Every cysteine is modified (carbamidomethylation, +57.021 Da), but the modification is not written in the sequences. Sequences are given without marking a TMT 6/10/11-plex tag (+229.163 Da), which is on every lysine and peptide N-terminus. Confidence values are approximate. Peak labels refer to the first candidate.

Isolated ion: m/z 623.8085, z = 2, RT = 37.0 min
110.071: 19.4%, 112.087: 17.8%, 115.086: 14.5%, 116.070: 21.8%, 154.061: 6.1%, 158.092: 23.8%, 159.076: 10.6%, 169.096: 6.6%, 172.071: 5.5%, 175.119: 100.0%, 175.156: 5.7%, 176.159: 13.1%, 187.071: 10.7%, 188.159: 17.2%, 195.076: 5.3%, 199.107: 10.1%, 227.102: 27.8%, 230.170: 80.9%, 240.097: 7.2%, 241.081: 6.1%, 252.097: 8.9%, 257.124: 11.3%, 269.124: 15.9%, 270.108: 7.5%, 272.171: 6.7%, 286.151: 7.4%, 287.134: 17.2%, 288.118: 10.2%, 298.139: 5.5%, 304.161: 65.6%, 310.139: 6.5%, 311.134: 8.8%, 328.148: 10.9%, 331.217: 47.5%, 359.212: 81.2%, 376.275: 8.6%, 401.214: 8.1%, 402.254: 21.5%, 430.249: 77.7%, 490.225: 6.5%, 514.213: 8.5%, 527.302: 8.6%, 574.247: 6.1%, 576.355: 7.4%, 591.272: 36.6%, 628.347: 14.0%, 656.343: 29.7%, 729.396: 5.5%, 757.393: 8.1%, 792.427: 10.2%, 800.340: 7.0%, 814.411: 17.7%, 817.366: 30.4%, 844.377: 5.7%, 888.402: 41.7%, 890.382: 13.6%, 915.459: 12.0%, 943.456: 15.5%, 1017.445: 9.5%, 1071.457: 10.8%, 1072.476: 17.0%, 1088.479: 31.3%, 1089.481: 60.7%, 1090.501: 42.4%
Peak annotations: y1 175.119; y2 304.161; y4 490.225; y5 591.272; y7 817.366; y8 888.402; b1 359.212; b2 430.249; b3 527.302; b4 656.343; b5 757.393; b6 814.411; b7 943.456; y1-NH3 158.092; y2-H2O 286.151; y2-NH3 287.134; y5-NH3 574.247; y7-NH3 800.340; a1 331.217; a2 402.254; a4 628.347; a5 729.396; a7 915.459; internal-TG 159.076; internal-AP 169.096; internal-GE 187.071; internal-PE-CO 199.107; internal-PE 227.102; internal-ETG-H2O 270.108; internal-ETG 288.118; internal-APE 298.139; internal-PET-H2O 310.139; internal-PET 328.148; internal-PETGE 514.213; Imm-R-NH3 112.087; whole tag 230.170
Putative peptide: EAPETGEER (99%)
Mods: only the fixed ones
Formula: C48[13C]4H84N13[15N]O21
Calculated mass: 1245.6040 Da
Matched intensity: 69%
Bond coverage: 8 of 8
Protein's organism: Homo sapiens
Observed mass: 1245.602 Da
Stretches of unproven order: none

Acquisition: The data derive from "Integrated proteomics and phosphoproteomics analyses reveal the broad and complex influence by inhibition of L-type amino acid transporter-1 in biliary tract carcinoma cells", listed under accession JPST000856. The origin of the sample is Homo sapiens. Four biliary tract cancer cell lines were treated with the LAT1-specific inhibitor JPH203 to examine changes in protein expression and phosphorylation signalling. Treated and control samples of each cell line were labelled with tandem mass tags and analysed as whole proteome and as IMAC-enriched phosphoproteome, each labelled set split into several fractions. Sample conditions: strain: KKU-213; material: biliary tract cancer cells; extract: whole proteome. Peptides were generated by digestion with trypsin. The peptides were measured on Q Exactive.